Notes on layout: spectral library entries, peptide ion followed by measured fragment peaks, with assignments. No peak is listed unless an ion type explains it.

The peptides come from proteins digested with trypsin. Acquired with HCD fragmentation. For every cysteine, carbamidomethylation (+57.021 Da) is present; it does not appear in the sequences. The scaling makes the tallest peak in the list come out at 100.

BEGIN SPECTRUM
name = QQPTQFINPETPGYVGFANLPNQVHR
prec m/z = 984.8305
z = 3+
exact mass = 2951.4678
Ion m/z;rel. int.;assignment
155.081;25;int(PG)
171.112;10;int(PT-CO)
175.118;31;y(1)
181.097;10;int(PT-H2O)
199.107;24;int(PT)
212.102;19;int(NP)
227.102;23;int(PE)
239.113;22;b(2)-H2O
240.097;33;b(2)-NH3
257.124;51;b(2)
309.155;27;int(QPT-H2O)
312.177;18;y(2)
318.144;27;int(PGY)
327.165;46;int(QPT)
328.148;21;int(PET)
340.160;12;int(PNQ)
389.217;13;int(QFI)
437.213;8;b(4)-H2O
438.195;9;b(4)-NH3
446.238;17;int(FANL)
455.224;8;b(4)
474.233;32;int(PTQF)
566.254;16;b(5)-NH3
583.281;10;b(5)
587.317;15;int(PTQFI)
701.360;24;int(PTQFIN)
712.338;9;b(6)-H2O
713.323;35;b(6)-NH3
730.348;9;b(6)
733.374;12;y(6)-NH3
750.398;100;y(6)
826.410;21;b(7)-NH3
834.931;38;y(15)²⁺
843.430;12;b(7)
863.484;19;y(7)
899.455;29;y(24)³⁺
939.464;18;b(8)-H2O
940.455;16;b(8)-NH3
957.475;17;b(8)
977.524;31;y(8)
978.824;58;precursor-H2O³⁺
998.502;58;y(18)²⁺
1048.560;25;y(9)
1055.523;33;y(19)²⁺
1112.066;20;y(20)²⁺
1185.599;17;y(21)²⁺
1195.630;14;y(10)
1252.650;70;y(11)
1266.607;11;b(11)-H2O
1267.606;11;b(11)-H2O+i
1284.620;9;b(11)
1348.680;39;y(24)²⁺
1351.719;27;y(12)
1571.800;9;y(14)
1668.855;49;y(15)
1995.993;11;y(18)
END SPECTRUM
Assignment confidence: near certain, 99%